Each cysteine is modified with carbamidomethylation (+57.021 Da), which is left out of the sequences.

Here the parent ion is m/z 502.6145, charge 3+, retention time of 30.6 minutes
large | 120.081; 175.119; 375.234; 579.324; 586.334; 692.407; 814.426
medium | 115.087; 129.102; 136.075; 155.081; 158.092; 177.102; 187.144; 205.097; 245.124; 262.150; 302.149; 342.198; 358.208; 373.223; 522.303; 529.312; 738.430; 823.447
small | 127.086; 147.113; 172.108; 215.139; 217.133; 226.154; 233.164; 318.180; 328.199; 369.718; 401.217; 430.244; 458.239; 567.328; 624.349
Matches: {"KPFGVGPMIGFLSR": "near certain, 99%"}
Molecular formula: C71H112N18O16S; Calculated mass: 1504.8224 Da; Precursor mass error: -0.5 ppm; Bonds covered: 12 of 13; Source protein: A-type ATP synthase subunit C (atpC, O27038); Residues: 342-355; Residues whose order the peaks leave open: K1-P2
Peak labels:
ion	m/z
y_1	175.119
y_2	262.150
y_3	375.234
y_4	522.303
y_5	579.324
y_6	692.407
y_7	823.447
b_2	226.154
b_3	373.223
b_4	430.244
b_5	529.312
b_6	586.334
b_7 2+	342.198
b_8	814.426
y_1-NH3	158.092
y_2-NH3	245.124
y_3-NH3	358.208
internal GP-CO	127.086
internal GP	155.081
internal FG-CO	177.102
internal FG	205.097
internal PFG	302.149
internal IGF	318.180
internal PFGV	401.217
internal PFGVG	458.239
immonium F	120.081

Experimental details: Recorded for this sample: organism: SEM1b microbial consortium (Ruminiclostridium thermocellum, Coprothermobacter proteolyticus, Methanothermobacter thermautotrophicus and others); material: cells from culture; medium: spruce cellulose medium; time: 18 h. The proteins were cleaved with trypsin. Measured on Q Exactive (HCD).